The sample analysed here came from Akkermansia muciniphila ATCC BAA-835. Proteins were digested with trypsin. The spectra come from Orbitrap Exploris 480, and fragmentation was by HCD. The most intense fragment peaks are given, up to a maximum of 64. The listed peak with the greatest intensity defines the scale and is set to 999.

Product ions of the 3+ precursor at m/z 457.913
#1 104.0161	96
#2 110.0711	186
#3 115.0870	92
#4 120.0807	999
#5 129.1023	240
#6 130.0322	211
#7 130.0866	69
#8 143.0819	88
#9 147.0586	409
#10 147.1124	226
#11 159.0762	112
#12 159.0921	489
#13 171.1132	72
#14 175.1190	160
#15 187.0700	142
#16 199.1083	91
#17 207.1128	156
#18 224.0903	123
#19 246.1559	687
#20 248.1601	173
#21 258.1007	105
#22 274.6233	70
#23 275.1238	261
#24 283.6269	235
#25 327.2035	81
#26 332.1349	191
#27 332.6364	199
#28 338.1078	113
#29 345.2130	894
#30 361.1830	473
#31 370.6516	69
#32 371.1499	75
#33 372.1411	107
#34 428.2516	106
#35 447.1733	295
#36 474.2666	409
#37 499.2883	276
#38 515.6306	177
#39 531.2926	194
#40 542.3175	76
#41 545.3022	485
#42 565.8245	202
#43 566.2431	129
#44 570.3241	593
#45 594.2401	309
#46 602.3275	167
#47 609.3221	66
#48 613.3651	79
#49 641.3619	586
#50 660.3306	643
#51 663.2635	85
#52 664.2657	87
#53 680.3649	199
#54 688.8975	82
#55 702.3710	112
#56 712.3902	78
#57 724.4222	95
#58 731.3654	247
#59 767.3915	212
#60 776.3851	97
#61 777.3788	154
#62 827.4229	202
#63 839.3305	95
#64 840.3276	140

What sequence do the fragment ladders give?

The precursor's neutral mass is 1370.717 Da, given m/z 457.913 and charge 3+.

Beginning at water plus a proton (19.018), read the y ions from the C-terminus:
y1 175.1190: +156.1012 = R
y2 246.1559: +71.0369 = A
y3 361.1830: +115.0271 = D
y4 474.2666: +113.0836 = L/I
y5 545.3022: +71.0356 = A
y6 660.3306: +115.0284 = D
y7 731.3654: +71.0348 = A
From the final y ion to the whole peptide (MH+): 640.36 = an unassigned stretch

b ladder as read from the N-terminus, with a proton (1.007) as the base:
b(n) 428.2516: +427.2443 = an unassigned stretch
b(n) 499.2883: +71.0367 = A
b(n) 570.3241: +71.0358 = A
b(n) 641.3619: +71.0378 = A
b(n) 827.4229: +186.0610 = a gap that may be W, or A + D, or E + G (this step gives no order)

That gives [427.2443 Da]AAAADALDAR; these steps do not settle the rest. Any L could be I.

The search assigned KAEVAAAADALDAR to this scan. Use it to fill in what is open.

Gap 427.2443 -> KAEV (427.243)
Calculated mass 1370.715 Da; observed 1370.717 Da.

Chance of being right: 0.99
Fragment annotation: 175.12 y(1) +R; 246.16 y(2) +A; 361.18 y(3) +D; 474.27 y(4) +L; 545.30 y(5) +A; 660.33 y(6) +D; 731.37 y(7) +A; 428.25 b(4); 499.29 b(5) +A; 570.32 b(6) +A; 641.36 b(7) +A; 827.42 b(9) +AD; 613.37 a(7)